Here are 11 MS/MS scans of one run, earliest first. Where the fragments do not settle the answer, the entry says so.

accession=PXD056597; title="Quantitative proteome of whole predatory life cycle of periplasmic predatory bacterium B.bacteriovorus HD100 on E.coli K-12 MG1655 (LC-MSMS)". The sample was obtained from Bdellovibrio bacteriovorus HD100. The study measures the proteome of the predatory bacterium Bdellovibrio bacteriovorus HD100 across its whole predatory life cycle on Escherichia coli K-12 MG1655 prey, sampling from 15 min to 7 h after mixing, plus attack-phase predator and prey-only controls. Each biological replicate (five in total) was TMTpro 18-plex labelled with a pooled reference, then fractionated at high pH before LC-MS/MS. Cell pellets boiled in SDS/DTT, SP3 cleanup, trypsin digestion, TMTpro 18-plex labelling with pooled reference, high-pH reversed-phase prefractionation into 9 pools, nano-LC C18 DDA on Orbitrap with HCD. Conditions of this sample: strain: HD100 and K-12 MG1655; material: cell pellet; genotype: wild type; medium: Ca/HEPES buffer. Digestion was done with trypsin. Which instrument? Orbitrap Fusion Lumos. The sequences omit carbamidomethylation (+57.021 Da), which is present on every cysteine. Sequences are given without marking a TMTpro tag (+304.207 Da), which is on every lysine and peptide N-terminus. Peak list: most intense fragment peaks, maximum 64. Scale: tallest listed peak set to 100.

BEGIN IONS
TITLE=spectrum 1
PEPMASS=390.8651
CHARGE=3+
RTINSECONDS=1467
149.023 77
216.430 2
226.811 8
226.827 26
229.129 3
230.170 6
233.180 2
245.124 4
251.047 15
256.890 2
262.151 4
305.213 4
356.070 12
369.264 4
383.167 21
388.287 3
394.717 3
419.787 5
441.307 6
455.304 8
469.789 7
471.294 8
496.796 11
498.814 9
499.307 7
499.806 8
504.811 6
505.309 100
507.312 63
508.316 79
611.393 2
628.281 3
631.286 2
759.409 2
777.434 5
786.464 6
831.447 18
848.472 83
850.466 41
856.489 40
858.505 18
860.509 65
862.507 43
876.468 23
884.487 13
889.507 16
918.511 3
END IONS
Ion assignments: none made
Top candidate: no confident match

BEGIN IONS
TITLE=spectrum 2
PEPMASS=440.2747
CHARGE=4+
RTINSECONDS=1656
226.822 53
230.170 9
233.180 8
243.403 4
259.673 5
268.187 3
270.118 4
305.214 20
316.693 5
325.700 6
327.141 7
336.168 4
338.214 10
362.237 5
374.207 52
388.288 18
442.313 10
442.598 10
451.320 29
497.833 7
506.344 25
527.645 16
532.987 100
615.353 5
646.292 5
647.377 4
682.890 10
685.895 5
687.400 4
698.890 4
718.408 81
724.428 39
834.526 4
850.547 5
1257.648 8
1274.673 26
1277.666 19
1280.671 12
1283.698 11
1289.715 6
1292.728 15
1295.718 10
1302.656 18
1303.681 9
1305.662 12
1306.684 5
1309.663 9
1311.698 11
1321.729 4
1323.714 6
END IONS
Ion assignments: y1 +K (451.320); y2 2+ +K (442.313); y3 2+ +Q (506.344); b1 +G (362.237); b2 2+ +R (259.673); b3 2+ +N (316.693); b4 2+ +D (374.207); y3-NH3 2+ (497.833); b3-NH3 (615.353); cleaved tag (305.214)
Top candidate: GRNDQKK
Match confidence: very likely, 95%
Bonds covered: 6 of 6

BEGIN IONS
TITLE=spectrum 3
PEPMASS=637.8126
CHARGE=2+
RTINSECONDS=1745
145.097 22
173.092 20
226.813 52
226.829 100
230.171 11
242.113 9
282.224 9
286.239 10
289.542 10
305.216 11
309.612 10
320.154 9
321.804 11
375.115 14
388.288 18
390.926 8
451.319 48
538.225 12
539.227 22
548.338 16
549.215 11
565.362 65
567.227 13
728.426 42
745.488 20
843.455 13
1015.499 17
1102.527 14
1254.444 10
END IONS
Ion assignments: none made
Top candidate: no peptide assigned

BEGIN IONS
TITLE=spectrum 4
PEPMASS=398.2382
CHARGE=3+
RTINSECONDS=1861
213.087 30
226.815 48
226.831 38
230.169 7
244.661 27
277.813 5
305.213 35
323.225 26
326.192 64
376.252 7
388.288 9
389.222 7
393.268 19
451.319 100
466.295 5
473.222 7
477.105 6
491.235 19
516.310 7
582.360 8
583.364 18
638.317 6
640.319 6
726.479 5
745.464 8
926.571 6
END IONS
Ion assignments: none made
Top candidate: no confident match

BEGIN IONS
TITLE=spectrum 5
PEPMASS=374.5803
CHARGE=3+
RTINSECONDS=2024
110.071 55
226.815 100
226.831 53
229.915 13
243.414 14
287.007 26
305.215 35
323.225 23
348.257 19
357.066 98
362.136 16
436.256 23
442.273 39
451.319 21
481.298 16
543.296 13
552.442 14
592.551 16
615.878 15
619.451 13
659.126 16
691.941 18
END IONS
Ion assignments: none made
Top candidate: no confident match

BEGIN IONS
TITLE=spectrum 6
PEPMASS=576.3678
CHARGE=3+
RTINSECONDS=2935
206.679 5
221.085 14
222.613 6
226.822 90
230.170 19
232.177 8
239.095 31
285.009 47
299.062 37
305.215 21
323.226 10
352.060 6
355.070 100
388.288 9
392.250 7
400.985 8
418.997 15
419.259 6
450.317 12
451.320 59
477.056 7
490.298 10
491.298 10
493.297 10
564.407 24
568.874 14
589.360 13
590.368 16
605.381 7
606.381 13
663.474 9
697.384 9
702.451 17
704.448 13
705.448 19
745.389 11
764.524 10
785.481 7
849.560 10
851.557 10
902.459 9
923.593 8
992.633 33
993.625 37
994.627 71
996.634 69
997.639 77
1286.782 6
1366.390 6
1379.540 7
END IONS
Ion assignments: none made
Top candidate: unassigned

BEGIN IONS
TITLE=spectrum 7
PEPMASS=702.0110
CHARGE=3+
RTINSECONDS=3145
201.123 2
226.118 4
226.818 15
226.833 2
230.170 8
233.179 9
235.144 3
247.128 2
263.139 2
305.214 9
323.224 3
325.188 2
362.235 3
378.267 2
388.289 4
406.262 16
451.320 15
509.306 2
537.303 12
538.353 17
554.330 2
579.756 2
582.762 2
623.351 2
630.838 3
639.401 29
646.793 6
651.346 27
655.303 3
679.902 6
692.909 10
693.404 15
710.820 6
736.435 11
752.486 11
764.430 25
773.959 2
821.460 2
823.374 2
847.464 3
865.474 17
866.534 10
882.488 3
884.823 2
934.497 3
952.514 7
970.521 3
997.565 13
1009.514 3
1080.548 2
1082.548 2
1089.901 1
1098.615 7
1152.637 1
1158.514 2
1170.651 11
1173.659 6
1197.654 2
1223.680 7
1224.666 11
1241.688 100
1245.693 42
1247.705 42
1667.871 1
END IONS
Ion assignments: none made
Top candidate: unassigned
Part of the spectrum fits: TMNITSK [z=2] - y1 (451.320); b2 (537.303); y2 (538.353); y3 (639.401); b3 (651.346); y4 (752.486); b4 (764.430); b5 (865.474); b6 (952.514); y6 (997.565)

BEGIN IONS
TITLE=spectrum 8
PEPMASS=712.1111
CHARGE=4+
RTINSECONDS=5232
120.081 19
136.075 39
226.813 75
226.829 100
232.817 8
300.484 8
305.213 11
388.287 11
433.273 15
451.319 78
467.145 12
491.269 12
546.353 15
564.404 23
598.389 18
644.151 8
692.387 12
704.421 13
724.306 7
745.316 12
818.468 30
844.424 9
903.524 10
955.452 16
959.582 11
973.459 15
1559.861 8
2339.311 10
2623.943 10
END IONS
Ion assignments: none made
Top candidate: not identified

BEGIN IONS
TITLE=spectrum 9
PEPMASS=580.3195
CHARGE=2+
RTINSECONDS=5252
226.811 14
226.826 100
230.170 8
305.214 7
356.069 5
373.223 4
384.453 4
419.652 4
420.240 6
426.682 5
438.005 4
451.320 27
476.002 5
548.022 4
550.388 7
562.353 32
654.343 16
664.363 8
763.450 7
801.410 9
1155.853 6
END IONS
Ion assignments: none made
Top candidate: unidentified

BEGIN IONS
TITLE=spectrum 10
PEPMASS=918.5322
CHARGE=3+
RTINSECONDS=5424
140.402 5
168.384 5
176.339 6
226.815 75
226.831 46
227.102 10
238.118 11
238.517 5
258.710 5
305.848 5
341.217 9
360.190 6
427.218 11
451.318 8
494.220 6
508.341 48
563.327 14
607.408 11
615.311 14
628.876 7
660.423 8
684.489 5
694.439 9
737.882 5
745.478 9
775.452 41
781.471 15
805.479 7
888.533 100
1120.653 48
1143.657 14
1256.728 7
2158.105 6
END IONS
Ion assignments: none made
Top candidate: no peptide assigned

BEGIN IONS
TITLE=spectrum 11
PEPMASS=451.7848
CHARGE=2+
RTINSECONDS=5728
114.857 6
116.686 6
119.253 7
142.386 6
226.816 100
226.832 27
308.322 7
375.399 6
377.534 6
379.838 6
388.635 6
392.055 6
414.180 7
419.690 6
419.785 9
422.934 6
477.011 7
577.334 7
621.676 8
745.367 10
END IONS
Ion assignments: none made
Top candidate: unknown